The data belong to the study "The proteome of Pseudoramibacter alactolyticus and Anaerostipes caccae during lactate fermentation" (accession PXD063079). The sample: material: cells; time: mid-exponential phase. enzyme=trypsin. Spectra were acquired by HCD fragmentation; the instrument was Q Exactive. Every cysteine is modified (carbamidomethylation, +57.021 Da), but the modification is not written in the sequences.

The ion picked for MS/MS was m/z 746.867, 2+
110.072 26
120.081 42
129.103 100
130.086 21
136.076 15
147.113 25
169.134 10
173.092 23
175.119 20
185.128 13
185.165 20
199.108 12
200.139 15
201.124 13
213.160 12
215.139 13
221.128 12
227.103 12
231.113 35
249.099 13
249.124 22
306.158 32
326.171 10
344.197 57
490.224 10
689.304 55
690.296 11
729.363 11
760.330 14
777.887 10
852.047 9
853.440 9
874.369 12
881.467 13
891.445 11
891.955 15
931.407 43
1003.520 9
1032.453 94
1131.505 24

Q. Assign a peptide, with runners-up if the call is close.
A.
- FTLVTGNAPGNDMR (secure, 99%)

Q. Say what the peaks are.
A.
  1032.453 y10
  344.197 b3-H2O
  689.304 y6
  931.407 y9
  120.081 imm(F)
  231.113 b2-H2O
  306.158 y2
  249.124 b2
  185.165 internal-LV-CO
  175.119 y1
  215.139 internal-TL
  201.124 internal-VT
  213.160 internal-LV
  221.128 a2

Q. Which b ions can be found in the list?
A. b2.

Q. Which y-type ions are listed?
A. y1, y2, y6, y9 and y10.

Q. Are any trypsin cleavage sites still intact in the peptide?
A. The peptide contains none.